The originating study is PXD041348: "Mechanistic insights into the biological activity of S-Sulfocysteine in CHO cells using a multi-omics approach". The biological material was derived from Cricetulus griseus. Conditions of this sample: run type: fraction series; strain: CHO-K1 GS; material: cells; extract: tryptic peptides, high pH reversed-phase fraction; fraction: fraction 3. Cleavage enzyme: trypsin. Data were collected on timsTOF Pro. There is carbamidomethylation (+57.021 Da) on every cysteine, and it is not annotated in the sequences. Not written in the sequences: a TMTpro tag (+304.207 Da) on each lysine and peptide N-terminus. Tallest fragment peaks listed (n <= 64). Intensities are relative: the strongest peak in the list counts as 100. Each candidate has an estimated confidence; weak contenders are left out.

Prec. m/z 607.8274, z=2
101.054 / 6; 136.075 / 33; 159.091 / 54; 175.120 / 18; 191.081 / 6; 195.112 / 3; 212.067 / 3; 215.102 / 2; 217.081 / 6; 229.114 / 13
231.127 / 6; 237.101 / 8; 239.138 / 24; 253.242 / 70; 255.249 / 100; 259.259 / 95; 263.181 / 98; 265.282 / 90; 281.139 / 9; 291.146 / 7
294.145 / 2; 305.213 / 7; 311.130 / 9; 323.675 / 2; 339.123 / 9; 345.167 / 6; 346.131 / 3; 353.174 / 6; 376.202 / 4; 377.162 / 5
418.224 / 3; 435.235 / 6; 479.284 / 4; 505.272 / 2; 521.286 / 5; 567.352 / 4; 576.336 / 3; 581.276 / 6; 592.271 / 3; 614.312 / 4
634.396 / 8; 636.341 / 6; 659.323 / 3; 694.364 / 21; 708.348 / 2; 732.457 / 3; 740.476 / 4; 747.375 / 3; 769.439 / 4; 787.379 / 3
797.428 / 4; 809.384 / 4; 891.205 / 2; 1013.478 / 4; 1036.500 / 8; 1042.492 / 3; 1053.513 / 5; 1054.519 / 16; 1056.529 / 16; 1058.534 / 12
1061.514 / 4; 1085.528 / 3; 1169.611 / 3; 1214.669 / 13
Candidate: TDLYWGR
Confidence in the match: strong
Modified residues: only the fixed ones | Molecular formula: C50[13C]7H84N12[15N]2O15 | Calculated mass: 1213.6416 Da | Error: -1.1 ppm | Matched intensity: 18% | Cleavages seen: 5 of 6 | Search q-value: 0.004 | Source protein: Cathepsin B (Ctsb, G3H0L9) | Species: Cricetulus griseus | Observed mass: 1213.640 Da | Stretches of unproven order: W5-G6
Peak labels: 136.075 [imm. Y], 159.091 [imm. W], 175.120 [y1], 291.146 [y4++], 305.213 [intact tag], 418.224 [y3], 521.286 [b2], 581.276 [y4], 694.364 [y5], 769.439 [a4], 797.428 [b4], 809.384 [y6]